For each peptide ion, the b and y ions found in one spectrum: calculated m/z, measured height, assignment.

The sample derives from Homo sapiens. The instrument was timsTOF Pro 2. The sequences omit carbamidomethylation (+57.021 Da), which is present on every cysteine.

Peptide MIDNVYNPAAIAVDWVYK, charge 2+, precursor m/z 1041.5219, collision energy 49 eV
<peaks>
1135.615 (100) (y10)
573.270 (99) (b5)
710.351 (98) (y5)
736.333 (92) (b6)
310.176 (88) (y2)
1202.587 (82) (b11)
809.419 (81) (y6)
850.376 (80) (b7)
474.202 (71) (b4)
1232.667 (71) (y11)
409.245 (64) (y3)
1064.578 (61) (y9)
880.456 (55) (y7)
1089.503 (54) (b10)
360.159 (44) (b3)
595.324 (43) (y4)
1018.466 (42) (b9)
1509.774 (19) (y13)
</peaks>

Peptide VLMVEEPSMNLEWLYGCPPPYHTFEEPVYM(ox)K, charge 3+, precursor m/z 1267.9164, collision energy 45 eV
<peaks>
875.911 (100) (y14(2+))
798.407 (82) (b7)
701.354 (76) (b6)
911.418 (66) (y7)
572.311 (63) (b5)
653.333 (58) (y5)
827.385 (57) (y13(2+))
1372.631 (54) (b23(2+))
1372.649 (47) (b12)
1065.969 (46) (y17(2+))
</peaks>

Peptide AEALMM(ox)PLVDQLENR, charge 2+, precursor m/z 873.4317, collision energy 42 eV
<peaks>
873.421 (100) (b8)
873.442 (11) (y7)
1361.655 (5) (y11)
516.249 (5) (b5)
774.374 (4) (y6)
1230.615 (3) (y10)
1215.575 (3) (b11)
1083.579 (2) (y9)
972.489 (1) (b9)
</peaks>

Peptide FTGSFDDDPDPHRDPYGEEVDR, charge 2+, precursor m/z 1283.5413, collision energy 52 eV
<peaks>
964.437 (100) (y8)
770.299 (79) (b7)
1079.464 (72) (y9)
1097.406 (55) (b10)
885.326 (43) (b8)
</peaks>

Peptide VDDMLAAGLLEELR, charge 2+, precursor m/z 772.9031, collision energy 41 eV
<peaks>
1084.636 (100) (y10)
330.130 (86) (b3)
900.515 (69) (y8)
546.288 (69) (y4)
829.478 (69) (y7)
645.291 (67) (b6)
659.372 (58) (y5)
773.350 (52) (b8)
461.170 (50) (b4)
886.434 (40) (b9)
772.456 (33) (y6)
1445.730 (20) (y13)
971.552 (12) (y9)
</peaks>

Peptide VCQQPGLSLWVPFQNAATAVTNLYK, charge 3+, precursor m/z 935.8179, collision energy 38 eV
<peaks>
769.404 (100) (y14(2+))
388.165 (80) (b3)
1051.578 (58) (y10)
423.260 (56) (y3)
808.456 (50) (y7)
516.224 (41) (b4)
1169.577 (33) (b10)
983.498 (26) (b9)
</peaks>